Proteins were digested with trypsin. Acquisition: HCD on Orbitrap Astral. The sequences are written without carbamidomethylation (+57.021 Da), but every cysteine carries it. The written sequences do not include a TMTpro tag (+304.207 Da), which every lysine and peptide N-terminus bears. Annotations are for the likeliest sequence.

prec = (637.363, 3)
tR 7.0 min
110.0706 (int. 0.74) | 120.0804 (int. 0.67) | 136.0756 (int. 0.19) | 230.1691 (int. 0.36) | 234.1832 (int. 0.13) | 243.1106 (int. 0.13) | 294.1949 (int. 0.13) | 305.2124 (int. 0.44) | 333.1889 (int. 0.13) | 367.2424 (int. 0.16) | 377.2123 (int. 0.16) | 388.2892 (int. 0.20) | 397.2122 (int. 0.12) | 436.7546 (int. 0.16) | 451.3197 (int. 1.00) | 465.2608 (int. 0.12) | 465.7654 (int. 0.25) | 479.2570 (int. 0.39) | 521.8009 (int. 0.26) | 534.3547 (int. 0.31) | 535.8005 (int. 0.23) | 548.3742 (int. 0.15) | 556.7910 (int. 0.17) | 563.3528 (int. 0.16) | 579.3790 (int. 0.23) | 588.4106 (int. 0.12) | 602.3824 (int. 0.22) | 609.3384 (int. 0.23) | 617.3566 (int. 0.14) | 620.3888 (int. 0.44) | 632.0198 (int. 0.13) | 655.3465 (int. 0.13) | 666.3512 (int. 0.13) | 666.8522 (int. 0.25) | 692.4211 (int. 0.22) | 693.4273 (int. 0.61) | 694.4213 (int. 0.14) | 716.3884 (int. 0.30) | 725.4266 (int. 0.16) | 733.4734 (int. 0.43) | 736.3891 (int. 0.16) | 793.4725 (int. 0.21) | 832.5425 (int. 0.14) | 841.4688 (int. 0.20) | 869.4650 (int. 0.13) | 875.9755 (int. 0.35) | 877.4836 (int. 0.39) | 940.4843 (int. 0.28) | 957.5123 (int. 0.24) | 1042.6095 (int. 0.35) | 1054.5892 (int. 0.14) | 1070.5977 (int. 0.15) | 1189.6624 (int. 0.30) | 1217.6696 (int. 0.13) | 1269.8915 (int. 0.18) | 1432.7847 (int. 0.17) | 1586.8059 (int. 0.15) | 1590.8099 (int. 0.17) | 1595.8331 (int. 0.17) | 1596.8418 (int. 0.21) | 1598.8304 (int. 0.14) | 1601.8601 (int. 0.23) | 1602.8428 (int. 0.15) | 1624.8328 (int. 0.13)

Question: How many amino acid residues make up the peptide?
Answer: 10 amino acid residues.

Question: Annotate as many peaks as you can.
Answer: 451.3197 (y1) | 579.3790 (y2) | 693.4273 (y3) | 377.2123 (b3 2+) | 957.5123 (b5) | 479.2570 (b5 2+) | 1070.5977 (b6) | 535.8005 (b6 2+) | 1217.6696 (b7) | 609.3384 (b7 2+) | 666.3512 (b8 2+) | 716.3884 (y9-H2O 2+) | 736.3891 (b3-NH3) | 940.4843 (b5-NH3) | 725.4266 (a3) | 1189.6624 (a7) | 120.0804 (F immonium) | 136.0756 (Y immonium) | 305.2124 (tag ion)

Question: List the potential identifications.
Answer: RYEFGIFNQK (confidence 99%)

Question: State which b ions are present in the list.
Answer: b3, b5, b6, b7 and b8.